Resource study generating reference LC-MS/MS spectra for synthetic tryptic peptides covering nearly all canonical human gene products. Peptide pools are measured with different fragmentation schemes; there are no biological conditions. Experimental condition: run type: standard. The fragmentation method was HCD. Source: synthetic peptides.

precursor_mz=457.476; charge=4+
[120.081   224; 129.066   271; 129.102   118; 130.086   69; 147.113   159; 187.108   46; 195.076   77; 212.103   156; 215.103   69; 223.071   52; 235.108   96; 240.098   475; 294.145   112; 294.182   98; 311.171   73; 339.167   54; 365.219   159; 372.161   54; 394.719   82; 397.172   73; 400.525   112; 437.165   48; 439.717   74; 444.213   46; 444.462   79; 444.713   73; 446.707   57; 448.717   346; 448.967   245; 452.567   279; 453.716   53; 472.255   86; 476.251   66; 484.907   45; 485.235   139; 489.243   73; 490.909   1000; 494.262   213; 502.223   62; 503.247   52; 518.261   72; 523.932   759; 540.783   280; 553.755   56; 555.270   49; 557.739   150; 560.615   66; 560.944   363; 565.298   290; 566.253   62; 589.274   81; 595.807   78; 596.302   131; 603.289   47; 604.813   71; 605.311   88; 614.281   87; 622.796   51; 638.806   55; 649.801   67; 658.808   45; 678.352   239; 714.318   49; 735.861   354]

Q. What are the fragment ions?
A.
  490.909 y12^3+
  523.932 y13^3+
  240.098 b2-H2O
  735.861 y12^2+
  565.298 y5
  540.783 y9^2+
  452.567 y11^3+
  678.352 y11^2+
  120.081 immonium F
  494.262 y4
  147.113 y1
  365.219 y3
  596.302 y10-NH3^2+
  129.102 y1-H2O
  294.182 y2
  605.311 y10^2+ M+1
  472.255 y8^2+
  394.719 y7-H2O^2+
  595.807 y10-H2O^2+
  604.813 y10^2+
  130.086 y1-NH3
  215.103 int VD
  476.251 y4-H2O
  566.253 b9-H2O^2+
  502.223 b8-H2O^2+
  339.167 b3-H2O
  622.796 b10-H2O^2+
  187.108 int VD-CO
  658.808 b11-NH3^2+

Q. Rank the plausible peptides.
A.
1) EQVDFQHHQLAEAFK [0.99]

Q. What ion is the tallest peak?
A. m/z 490.909 represents y12^3+, namely the last 12 residues (DFQHHQLAEAFK), charge 3+.

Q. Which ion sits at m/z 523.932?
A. m/z 523.932 corresponds to y13^3+, i.e. the last 13 residues (VDFQHHQLAEAFK), charge 3+.

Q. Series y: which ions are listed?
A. y1, y2, y3, y4, y5, y8, y9, y10, y11, y12 and y13.